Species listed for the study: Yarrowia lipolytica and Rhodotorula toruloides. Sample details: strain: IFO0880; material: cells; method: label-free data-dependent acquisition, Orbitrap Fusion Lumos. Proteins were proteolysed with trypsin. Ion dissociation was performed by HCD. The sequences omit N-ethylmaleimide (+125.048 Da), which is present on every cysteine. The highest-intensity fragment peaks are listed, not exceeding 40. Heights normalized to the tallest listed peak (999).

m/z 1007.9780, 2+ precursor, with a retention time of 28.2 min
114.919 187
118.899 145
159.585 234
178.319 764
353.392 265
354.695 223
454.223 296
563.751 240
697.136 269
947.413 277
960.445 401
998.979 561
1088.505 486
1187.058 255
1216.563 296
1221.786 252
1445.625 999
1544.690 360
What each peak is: {"454.223": "b_5-NH3", "960.445": "y_11", "998.979": "p-H2O²⁺", "1088.505": "y_13", "1216.563": "y_15", "1445.625": "y_18", "1544.690": "y_19"}
Interpretation: QIASAVGGDGAGAGGPQSGGASSR
Est. probability: 60%
Measured neutral mass: 2013.941 Da